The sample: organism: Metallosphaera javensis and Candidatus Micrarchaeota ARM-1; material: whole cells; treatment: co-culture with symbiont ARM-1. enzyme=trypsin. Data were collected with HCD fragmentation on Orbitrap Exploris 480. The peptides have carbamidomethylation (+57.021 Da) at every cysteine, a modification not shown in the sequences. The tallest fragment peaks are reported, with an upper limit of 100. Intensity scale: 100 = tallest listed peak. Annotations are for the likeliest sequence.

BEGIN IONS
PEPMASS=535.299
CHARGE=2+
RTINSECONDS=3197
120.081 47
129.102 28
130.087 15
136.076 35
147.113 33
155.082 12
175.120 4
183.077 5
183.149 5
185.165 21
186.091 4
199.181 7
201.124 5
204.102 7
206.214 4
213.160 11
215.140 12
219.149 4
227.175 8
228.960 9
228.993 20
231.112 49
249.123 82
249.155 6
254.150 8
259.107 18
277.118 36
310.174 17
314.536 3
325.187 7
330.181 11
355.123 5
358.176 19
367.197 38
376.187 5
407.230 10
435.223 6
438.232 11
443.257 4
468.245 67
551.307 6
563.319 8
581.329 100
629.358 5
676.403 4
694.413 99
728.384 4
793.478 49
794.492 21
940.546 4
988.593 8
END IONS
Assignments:
147.113  y1 +K
310.174  y2 +Y
367.197  y3 +G
468.245  y4 +T
581.329  y5 +L
694.413  y6 +I
793.478  y7 +V
940.546  y8 +F
277.118  b2 +EF
376.187  b3 +V
129.102  y1-18
130.087  y1-17
563.319  y5-18
676.403  y6-18
259.107  b2-18
358.176  b3-18
249.123  a2
185.165  int(VI-28)
199.181  int(IL-28)
213.160  int(VI)
215.140  int(LT)
227.175  int(IL)
435.223  int(LTGY)
120.081  immonium F
136.076  immonium Y
Candidate sequences:
- EFVILTGYK (very strong, 99%)
Modified residues: none | Calculated monoisotopic mass: 1068.5855 Da | Matched intensity: 77% | Bond coverage: 8 of 8